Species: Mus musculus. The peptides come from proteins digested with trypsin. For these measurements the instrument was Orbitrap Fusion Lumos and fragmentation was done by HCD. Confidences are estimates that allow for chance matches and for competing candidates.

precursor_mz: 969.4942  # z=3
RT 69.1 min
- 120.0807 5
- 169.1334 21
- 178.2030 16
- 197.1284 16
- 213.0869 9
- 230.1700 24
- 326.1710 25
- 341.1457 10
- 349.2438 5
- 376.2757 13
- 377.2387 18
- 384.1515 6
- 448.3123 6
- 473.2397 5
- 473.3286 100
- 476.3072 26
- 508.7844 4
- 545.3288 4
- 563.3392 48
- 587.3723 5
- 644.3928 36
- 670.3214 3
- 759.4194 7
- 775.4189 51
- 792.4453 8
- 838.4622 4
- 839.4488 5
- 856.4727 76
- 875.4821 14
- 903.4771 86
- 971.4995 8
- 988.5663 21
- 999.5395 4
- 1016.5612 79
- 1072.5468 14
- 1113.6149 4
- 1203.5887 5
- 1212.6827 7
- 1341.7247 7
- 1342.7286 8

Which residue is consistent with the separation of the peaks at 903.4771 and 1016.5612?
Subtraction gives 113.0841, which matches the residue mass of leucine or isoleucine (L/I) (113.0841).

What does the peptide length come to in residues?
Residues: 23.

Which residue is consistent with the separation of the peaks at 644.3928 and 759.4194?
Between the peaks lies a gap of 115.0266, matching aspartate (D), for which the residue mass is 115.0269.

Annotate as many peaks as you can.
120.0807 immonium F
169.1334 int(PV-28)
197.1284 int(PV)
213.0869 int(PD)
230.1700 intact tag
326.1710 int(PVE)
341.1457 int(PDQ)
349.2438 a1
376.2757 y1
377.2387 b1
384.1515 int(PDGN)
448.3123 a2
473.2397 int(PVEF)
473.3286 y2
476.3072 b2
545.3288 b3-18
563.3392 b3
587.3723 y3
644.3928 y4
759.4194 y5
775.4189 b5
838.4622 y6-18
839.4488 y6-17
856.4727 y6
875.4821 a6
903.4771 b6
971.4995 y7
988.5663 a7
999.5395 b7-17
1016.5612 b7
1072.5468 y8
1113.6149 b8
1203.5887 y9
1212.6827 b9
1341.7247 b10
1342.7286 b10 iso1

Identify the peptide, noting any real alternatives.
1) [+229.1629]-FVSPDQLPVEFGGTMTDPDGNPK[+229.1629] 99%

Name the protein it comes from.
SEC14-like protein 4 (Sec14l4, Q8R0F9), residues 231 to 253.

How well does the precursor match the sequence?
Compared with the calculated m/z (969.4931), the error amounts to +1.2 ppm.

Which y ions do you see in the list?
y1, y2, y3, y4, y5, y6, y7, y8 and y9.

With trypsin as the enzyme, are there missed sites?
No missed sites.